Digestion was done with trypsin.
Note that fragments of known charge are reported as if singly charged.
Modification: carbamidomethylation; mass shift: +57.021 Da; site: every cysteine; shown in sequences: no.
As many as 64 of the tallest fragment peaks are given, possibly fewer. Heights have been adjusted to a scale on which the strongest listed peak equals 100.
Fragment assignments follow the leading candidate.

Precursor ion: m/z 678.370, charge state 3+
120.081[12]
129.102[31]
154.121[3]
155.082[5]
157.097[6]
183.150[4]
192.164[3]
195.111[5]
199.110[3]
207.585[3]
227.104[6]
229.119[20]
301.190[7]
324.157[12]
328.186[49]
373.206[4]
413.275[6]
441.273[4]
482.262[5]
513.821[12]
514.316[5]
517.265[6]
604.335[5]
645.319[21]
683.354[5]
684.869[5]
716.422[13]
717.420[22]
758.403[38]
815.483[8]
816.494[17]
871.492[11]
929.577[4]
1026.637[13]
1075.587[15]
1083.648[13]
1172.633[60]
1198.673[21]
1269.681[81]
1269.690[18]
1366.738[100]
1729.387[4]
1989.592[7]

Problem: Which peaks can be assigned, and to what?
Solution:
120.081 → immonium F
129.102 → y1-H2O
155.082 → internal-PG
199.110 → internal-PE-CO
227.104 → internal-PE
229.119 → b2
301.190 → y3
324.157 → internal-PEP
328.186 → b3
413.275 → a4
441.273 → b4
517.265 → y5
645.319 → y6
758.403 → y7
871.492 → y8
1075.587 → y10
1172.633 → y11
1269.681 → y12
1366.738 → y13

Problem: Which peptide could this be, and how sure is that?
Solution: IDVLPEPPPGFLLQSEGPK (firm, 99%)

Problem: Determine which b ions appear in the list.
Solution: b2, b3 and b4.